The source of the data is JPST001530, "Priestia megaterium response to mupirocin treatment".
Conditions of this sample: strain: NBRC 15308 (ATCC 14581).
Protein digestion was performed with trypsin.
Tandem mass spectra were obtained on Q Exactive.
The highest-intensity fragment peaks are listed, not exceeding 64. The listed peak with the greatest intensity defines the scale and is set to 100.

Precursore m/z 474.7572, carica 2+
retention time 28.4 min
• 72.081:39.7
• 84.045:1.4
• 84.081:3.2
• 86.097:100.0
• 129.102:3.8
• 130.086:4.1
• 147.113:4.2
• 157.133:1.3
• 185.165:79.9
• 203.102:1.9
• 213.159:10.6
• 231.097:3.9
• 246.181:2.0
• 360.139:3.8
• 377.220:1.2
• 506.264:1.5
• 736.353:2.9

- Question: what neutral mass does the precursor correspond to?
  947.500 Da. Working: subtract the proton mass 1.00728 from the m/z, then multiply by 2.

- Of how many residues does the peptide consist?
  8 amino acid residues.

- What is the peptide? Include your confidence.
  LVTEEMVK [firm]

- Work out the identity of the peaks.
  immonium V: 72.081
immonium E-H2O: 84.045
immonium K-NH3: 84.081
immonium L/I: 86.097
y1-H2O: 129.102
y1-NH3: 130.086
y1: 147.113
a2: 185.165
internal-TE-CO: 203.102
b2: 213.159
internal-TE: 231.097
y2: 246.181
internal-TEE: 360.139
y3: 377.220
y4: 506.264
y6: 736.353

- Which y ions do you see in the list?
  y1, y2, y3, y4 and y6.

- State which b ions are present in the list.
  b2.

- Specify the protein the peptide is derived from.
  Alanine dehydrogenase (ald, A0A0B6AYG6), residues 248 to 255.

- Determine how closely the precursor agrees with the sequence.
  The error is +0.1 ppm, given a calculated m/z of 474.7572.